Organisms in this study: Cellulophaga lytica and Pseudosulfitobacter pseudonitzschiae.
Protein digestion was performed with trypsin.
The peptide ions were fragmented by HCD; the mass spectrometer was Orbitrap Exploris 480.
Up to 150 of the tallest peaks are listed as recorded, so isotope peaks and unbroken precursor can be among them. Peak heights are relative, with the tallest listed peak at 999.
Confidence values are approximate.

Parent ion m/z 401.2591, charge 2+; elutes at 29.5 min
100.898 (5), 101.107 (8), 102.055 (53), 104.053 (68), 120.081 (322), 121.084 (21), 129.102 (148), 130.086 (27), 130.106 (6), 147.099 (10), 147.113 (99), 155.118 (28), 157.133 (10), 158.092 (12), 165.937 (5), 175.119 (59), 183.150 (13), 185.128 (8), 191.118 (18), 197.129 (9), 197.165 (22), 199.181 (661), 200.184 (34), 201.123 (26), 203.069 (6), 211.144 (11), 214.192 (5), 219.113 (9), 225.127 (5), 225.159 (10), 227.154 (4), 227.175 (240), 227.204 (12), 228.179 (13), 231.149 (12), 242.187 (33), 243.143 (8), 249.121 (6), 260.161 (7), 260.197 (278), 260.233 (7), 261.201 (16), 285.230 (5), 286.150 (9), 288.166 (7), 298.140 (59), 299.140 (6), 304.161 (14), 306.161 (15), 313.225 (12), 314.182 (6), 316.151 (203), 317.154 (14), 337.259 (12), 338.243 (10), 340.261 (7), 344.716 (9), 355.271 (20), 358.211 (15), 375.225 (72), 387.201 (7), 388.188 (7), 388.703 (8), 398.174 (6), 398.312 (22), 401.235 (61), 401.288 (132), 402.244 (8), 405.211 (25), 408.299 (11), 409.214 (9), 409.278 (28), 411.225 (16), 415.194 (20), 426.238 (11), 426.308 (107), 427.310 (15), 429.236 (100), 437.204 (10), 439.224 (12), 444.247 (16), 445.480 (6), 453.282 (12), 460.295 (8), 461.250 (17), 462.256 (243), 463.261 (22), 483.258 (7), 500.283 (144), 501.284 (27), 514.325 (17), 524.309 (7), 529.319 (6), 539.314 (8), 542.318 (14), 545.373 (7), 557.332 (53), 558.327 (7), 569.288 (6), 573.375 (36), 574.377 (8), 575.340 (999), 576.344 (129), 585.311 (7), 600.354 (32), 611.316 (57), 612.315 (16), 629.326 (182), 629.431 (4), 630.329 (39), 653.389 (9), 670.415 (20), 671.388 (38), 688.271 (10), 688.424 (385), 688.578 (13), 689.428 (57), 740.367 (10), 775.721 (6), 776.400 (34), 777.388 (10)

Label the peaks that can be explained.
{"575.340": "y5", "199.181": "a2", "688.424": "y6", "260.197": "y2", "462.256": "y4", "227.175": "b2", "316.151": "LSD internal", "129.102": "y1-H2O", "576.344": "y5 13C", "429.236": "LLSD internal", "147.113": "y1", "375.225": "y3", "298.140": "LSD-H2O internal", "689.428": "y6 13C", "557.332": "y5-H2O", "200.184": "a2 13C", "242.187": "y2-H2O", "409.278": "b4-H2O", "130.086": "y1-NH3", "201.123": "LS internal", "463.261": "y4 13C", "670.415": "y6-H2O", "514.325": "a5", "444.247": "y4-H2O", "261.201": "y2 13C", "317.154": "LSD internal 13C", "542.318": "b5", "228.179": "b2 13C", "344.716": "y6 2+", "101.107": "immonium K", "524.309": "b5-H2O", "340.261": "b3", "130.106": "y1-H2O 13C", "299.140": "LSD-H2O internal 13C"}

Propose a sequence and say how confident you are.
LLLSDLK (confidence 0.99)